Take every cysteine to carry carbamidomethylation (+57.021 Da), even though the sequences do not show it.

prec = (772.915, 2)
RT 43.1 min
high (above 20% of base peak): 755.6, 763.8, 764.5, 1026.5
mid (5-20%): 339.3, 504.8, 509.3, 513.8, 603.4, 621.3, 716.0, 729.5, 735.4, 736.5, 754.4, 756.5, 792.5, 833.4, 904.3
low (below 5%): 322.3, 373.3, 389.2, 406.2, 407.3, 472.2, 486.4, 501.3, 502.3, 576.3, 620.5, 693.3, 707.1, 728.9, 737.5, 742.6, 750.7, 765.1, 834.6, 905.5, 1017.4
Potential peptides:
- QYNIPHGPIVGSTR[Label:13C(6)] (confidence 55%)
Precursor neutral mass: 1543.815 Da
Marked peaks:
parent-H2O 2+	763.8
y10	1026.5
y10 2+	513.8
y6-NH3	621.3
b4-H2O	501.3
b3-NH3	389.2
b3	406.2

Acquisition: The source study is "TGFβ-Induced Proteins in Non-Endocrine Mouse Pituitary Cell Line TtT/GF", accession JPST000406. In terms of species, the sample is from Mus musculus. Experimental condition: strain: TtT/GF; material: cultured cells; silac mix: vehicle (light) and TGFβ (heavy); fraction: fraction 20. Digestion: trypsin. Source instrument: LTQ Orbitrap. Expect fragment mass errors of up to 0.5 m/z.